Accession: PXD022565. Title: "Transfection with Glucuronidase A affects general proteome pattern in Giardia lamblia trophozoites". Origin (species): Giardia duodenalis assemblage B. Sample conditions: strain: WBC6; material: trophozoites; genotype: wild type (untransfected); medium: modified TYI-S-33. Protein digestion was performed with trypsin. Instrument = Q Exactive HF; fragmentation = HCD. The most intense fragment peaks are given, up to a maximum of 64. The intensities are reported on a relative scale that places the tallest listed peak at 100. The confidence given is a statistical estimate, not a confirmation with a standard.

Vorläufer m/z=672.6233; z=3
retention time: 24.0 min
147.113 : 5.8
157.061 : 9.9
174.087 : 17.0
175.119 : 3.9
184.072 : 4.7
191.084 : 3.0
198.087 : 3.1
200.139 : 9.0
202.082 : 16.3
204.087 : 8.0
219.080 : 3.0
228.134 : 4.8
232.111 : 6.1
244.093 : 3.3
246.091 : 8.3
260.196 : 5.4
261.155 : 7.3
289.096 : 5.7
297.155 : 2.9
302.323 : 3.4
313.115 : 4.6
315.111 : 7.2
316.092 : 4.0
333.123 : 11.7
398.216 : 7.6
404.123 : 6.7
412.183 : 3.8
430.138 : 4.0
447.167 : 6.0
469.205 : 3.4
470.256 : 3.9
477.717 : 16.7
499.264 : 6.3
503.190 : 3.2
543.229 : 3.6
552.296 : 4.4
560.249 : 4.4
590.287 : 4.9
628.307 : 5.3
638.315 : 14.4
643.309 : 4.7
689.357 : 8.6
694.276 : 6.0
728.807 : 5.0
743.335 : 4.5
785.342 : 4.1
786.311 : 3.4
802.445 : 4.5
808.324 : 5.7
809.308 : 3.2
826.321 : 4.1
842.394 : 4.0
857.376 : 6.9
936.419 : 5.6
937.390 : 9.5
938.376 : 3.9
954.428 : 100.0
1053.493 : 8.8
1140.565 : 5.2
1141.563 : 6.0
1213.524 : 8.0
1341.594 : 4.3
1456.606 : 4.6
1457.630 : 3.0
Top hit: NSMNIDGAC[+57.0215]VPNDETHNK
Assignment confidence: near certain
Modified residues: carbamidomethylation on C9
Calculated mass: 2014.8473 Da
Intensity explained: 72%
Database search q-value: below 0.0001
Stretches of unproven order: N1-S2, G7-A8
Assignments:
m/z 147.113: y1
m/z 261.155: y2
m/z 398.216: y3
m/z 499.264: y4
m/z 628.307: y5
m/z 743.335: y6
m/z 857.376: y7
m/z 954.428: y8
m/z 477.717: y8²⁺
m/z 1053.493: y9
m/z 1213.524: y10
m/z 1341.594: y12
m/z 1456.606: y13
m/z 728.807: y13²⁺
m/z 785.342: y14²⁺
m/z 202.082: b2
m/z 333.123: b3
m/z 447.167: b4
m/z 560.249: b5
m/z 936.419: y8-H2O
m/z 937.390: y8-NH3
m/z 469.205: y8-NH3²⁺
m/z 184.072: b2-H2O
m/z 315.111: b3-H2O
m/z 316.092: b3-NH3
m/z 430.138: b4-NH3
m/z 543.229: b5-NH3
m/z 786.311: b8-NH3
m/z 174.087: a2
m/z 191.084: int. SM-CO
m/z 200.139: int. NI-CO
m/z 219.080: int. SM
m/z 228.134: int. NI
m/z 244.093: int. DGA
m/z 246.091: int. MN
m/z 289.096: int. GAC[+57.0215]
m/z 404.123: int. DGAC[+57.0215]
m/z 694.276: int. PNDETH